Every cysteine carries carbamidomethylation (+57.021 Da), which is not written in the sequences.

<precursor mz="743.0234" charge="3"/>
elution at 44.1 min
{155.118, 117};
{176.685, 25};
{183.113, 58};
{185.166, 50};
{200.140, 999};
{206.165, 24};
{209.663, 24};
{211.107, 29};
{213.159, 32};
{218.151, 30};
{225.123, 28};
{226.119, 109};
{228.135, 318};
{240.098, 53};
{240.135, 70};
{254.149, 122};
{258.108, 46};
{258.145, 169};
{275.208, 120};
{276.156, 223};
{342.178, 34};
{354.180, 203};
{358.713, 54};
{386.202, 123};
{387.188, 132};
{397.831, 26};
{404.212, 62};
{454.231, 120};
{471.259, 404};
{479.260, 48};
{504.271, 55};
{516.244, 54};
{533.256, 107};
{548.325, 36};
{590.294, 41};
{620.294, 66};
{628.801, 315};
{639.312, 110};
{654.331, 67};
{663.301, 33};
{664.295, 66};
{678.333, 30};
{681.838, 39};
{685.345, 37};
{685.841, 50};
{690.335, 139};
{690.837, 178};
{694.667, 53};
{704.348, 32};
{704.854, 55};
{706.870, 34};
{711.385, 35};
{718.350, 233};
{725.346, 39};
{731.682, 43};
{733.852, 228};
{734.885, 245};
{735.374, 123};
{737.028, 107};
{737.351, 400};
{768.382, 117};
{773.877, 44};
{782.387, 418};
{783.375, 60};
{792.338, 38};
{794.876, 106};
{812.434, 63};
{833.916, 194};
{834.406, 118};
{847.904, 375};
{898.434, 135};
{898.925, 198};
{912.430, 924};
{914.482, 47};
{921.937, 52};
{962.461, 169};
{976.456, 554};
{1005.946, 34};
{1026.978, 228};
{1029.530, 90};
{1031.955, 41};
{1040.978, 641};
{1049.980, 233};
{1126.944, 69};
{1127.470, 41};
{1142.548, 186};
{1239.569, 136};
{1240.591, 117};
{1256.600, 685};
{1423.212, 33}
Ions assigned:
ion	m/z
y2+	276.156
y3+	404.212
y4+	533.256
y5+	664.295
y12++	794.876
b2+	225.123
b5+	639.312
b9++	590.294
b10++	654.331
b11++	718.350
b12++	782.387
b13++	847.904
b14++	912.430
b15++	976.456
b16++	1040.978
y2-H2O+	258.145
y3-H2O+	386.202
y3-NH3+	387.188
y16-NH3++	1049.980
b12-NH3++	773.877
b16-H2O++	1031.955
parent-H2O+++	737.028
parent-NH3+++	737.351
Putative IDs:
* [Gln->pyro-Glu]-QLREEQQRQQQQMEQEK | almost certain, 99%
Chemical formula: C89H147N31O34S
Monoisotopic mass: 2226.0447 Da
Intensity explained: 40%
Bonds covered: 10 of 16
Species: Mus musculus
Order not shown by the fragments: Q1-L2, R3-E5, Q6-Q9

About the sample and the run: The biological source of the sample is Mus musculus. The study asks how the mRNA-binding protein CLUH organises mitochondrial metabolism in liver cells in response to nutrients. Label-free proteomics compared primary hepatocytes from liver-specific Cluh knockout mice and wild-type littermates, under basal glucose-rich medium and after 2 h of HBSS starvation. Sample conditions: material: primary hepatocytes; genotype: liver-specific Cluh knockout. Digestion: trypsin. Instrument and fragmentation method: Q Exactive, HCD.